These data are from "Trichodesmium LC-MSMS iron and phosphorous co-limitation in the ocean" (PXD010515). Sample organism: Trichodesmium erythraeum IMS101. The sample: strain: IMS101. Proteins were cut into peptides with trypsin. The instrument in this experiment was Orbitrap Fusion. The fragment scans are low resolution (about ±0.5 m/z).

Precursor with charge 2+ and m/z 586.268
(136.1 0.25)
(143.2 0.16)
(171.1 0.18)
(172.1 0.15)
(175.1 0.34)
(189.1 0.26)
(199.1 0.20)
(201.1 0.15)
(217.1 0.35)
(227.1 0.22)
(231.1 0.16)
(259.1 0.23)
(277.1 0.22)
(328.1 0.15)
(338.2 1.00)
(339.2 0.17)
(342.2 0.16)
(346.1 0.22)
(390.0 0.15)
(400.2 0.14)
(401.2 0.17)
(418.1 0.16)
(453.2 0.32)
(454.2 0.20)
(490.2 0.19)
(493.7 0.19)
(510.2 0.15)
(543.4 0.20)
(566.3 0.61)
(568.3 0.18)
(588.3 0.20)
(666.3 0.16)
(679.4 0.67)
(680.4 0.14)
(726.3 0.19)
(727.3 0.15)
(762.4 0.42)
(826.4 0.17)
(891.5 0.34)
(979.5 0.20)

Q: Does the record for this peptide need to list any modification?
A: Yes, the peptide carries oxidation on M4.

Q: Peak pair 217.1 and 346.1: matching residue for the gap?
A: Measured gap 129.0 versus residue mass 129.0: a match to glutamate (E).

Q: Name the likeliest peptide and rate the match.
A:
1. SEEM(ox)LLDYR (near certain, 99%)

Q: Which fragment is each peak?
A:
Y immonium 136.1
y1 175.1
a2 189.1
b2-18 199.1
b2 217.1
b3-18 328.1
y2 338.2
b3 346.1
y3 453.2
y4 566.3
b5-18 588.3
y5 679.4
y5 isotope 680.4
y6 826.4

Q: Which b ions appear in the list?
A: b2 and b3.

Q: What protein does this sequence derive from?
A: Circadian clock oscillator protein KaiA (Tery_3803, Q10Y26), residues 295 to 303.

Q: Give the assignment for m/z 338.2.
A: m/z 338.2 is identified as y2, representing the last 2 residues (YR), charge 1+.